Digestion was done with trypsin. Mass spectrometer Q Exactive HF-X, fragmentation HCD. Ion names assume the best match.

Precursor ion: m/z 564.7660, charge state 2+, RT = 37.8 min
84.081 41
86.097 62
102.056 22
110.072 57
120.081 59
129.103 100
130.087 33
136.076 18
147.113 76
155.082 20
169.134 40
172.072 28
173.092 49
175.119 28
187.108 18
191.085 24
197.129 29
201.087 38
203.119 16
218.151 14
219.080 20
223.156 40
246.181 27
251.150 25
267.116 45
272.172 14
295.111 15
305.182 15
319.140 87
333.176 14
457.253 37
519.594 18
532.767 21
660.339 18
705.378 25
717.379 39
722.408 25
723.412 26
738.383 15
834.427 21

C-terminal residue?
K, that is, lysine.

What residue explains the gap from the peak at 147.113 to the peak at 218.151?
For a gap of 71.038, the match is alanine (A), with residue mass 71.037.

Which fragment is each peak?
[(147.113, "y1"), (218.151, "y2"), (305.182, "y3"), (705.378, "y7"), (834.427, "y8"), (295.111, "b2"), (129.103, "y1-H2O"), (130.087, "y1-NH3"), (267.116, "a2"), (532.767, "prec-CH4SO++"), (84.081, "Imm-K-NH3"), (86.097, "Imm-L/I"), (102.056, "Imm-E"), (120.081, "Imm-F")]

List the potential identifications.
M(+15.99)FEGTLESAK
Assignment confidence: 99%

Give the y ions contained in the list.
y1, y2, y3, y7 and y8.

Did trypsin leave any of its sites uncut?
None.

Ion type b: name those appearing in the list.
b2.

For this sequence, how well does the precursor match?
Expected m/z 564.7657; deviation +0.5 ppm.